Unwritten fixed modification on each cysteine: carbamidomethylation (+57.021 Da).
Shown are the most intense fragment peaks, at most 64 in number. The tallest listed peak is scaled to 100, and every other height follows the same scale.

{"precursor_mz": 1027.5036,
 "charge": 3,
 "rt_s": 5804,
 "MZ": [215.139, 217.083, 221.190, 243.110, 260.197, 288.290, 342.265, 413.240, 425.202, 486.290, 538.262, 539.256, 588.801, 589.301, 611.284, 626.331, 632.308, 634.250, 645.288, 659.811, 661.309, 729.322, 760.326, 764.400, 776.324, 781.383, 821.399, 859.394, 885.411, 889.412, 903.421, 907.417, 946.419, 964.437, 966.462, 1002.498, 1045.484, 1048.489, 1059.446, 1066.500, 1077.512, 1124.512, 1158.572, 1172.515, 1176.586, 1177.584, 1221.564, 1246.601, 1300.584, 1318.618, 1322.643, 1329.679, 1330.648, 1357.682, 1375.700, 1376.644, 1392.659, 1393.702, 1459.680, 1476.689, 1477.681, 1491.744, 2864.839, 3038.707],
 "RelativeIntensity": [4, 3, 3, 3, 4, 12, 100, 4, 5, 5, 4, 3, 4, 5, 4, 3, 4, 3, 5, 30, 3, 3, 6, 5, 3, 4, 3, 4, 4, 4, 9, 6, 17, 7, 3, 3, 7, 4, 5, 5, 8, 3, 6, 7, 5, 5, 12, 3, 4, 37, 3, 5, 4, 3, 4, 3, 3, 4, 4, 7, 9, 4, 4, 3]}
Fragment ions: 260.20 y2 +IK, 1124.51 y9, 1221.56 y10 +P, 611.28 y10²⁺, 1318.62 y11 +P, 659.81 y11²⁺, 1476.69 y13 +GT, 1002.50 y18²⁺, 907.42 b8, 964.44 b9 +G, 1077.51 b10 +L, 1176.59 b11 +V, 1392.66 b13 +SE, 1491.74 b14 +V, 776.32 b7-H2O, 889.41 b8-H2O, 946.42 b9-H2O, 1158.57 b11-H2O, 1177.58 b11 iso1, 1477.68 y13 iso1
Rank 1: FGVCGSWLGLVSEVIGTPPSQECCSLIK [very likely]
PTMs: only the fixed ones
Chemical formula: C135H214N34O42S3
Calculated mass: 3079.4817 Da
Mass error: +2.4 ppm
Share of listed intensity explained: 38%
Cleavages seen: 11 of 27
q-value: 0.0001
Order not shown by the fragments: F1-L8, S12-E13, G16-T17, S20-L26, I27-K28

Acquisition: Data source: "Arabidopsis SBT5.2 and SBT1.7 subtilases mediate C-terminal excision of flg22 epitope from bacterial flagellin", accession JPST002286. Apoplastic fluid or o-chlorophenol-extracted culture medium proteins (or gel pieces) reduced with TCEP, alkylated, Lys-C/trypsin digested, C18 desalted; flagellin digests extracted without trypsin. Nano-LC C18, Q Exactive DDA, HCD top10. Sample conditions: organism: Arabidopsis thaliana; strain: Columbia; material: submerged culture medium; genotype: wild type; medium: B5 liquid medium with 1% sucrose; extract: Lys-C/trypsin digest. The protein sample was treated with trypsin for digestion. Spectra were recorded on Q Exactive using HCD fragmentation.